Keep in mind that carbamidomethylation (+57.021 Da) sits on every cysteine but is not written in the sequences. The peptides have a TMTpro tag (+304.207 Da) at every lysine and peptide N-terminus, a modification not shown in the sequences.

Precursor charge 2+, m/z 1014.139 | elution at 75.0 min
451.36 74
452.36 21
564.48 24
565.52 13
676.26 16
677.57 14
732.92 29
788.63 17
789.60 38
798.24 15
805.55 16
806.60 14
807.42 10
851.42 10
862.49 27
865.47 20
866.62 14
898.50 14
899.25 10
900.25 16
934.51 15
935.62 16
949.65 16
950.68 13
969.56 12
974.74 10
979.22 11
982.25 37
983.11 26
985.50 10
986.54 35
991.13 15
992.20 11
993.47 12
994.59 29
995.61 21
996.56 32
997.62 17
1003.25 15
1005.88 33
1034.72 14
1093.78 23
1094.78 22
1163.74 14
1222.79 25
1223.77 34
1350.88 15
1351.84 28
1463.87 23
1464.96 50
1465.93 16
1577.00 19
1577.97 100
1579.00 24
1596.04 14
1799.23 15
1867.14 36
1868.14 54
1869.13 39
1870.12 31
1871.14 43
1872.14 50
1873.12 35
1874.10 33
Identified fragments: 451.36 [y1 +K], 564.48 [y2 +I], 677.57 [y3 +L], 805.55 [y4 +Q], 934.51 [y5 +E], 798.24 [y8++ +KEV], 865.47 [b2 +QK], 994.59 [b3 +E], 1093.78 [b4 +V], 1222.79 [b5 +E], 1350.88 [b6 +Q], 1463.87 [b7 +L], 1577.00 [b8 +I], 788.63 [y4-NH3], 452.36 [y1 13C], 866.62 [b2 13C], 995.61 [b3 13C]
Best hit: QKEVEQLIK (confident, 99%)
Formula: C73[13C]21H162N16[15N]6O25 | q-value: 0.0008 | Protein match: Proteasome subunit alpha type-4 (Psma4, P21670) | Taxon: Rattus norvegicus | Neutral mass: 2026.263 Da

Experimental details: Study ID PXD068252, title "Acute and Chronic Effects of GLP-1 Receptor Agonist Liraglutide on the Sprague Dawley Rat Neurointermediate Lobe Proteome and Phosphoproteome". Organism of origin: Rattus norvegicus. Experimental condition: material: neurointermediate lobe of pituitary; strain: Sprague Dawley; fraction: 10. The proteins were cleaved with trypsin. The peptide ions were fragmented by CID; the mass spectrometer was Orbitrap Fusion Lumos. Fragment tolerance: 0.5 m/z.